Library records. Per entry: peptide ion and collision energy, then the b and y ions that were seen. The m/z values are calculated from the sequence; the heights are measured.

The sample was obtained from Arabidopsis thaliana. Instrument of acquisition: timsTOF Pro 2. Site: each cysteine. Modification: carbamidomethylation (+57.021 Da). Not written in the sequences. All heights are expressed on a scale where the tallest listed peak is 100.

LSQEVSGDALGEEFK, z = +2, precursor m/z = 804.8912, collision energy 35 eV
294.181 [52] <y2>;
423.224 [10] <y3>;
458.225 [71] <b4>;
557.293 [63] <b5>;
609.288 [32] <y5>;
644.325 [77] <b6>;
722.372 [100] <y6>;
793.409 [23] <y7>;
816.373 [32] <b8>;
887.411 [46] <b9>;
965.457 [36] <y9>;
1052.490 [31] <y10>;
1151.558 [25] <y11>;
1186.559 [11] <b12>;
1280.600 [34] <y12>;
1408.659 [15] <y13>

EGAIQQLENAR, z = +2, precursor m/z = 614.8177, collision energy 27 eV
258.108 [100] <b3>;
360.199 [42] <y3>;
489.242 [67] <y4>;
499.251 [38] <b5>;
602.326 [53] <y5>;
627.310 [50] <b6>;
730.384 [38] <y6>;
740.394 [61] <b7>;
858.443 [70] <y7>;
869.436 [83] <b8>;
971.527 [31] <y8>;
1042.564 [57] <y9>

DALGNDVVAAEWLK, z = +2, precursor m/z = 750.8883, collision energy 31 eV
300.155 [49] <b3>;
471.220 [65] <b5>;
575.319 [100] <y4>;
646.356 [93] <y5>;
685.315 [31] <b7>;
717.393 [34] <y6>;
816.461 [65] <y7>;
855.421 [32] <b9>;
915.530 [62] <y8>;
1030.557 [58] <y9>;
1055.500 [5] <b11>;
1144.600 [27] <y10>;
1201.621 [42] <y11>;
1314.705 [31] <y12>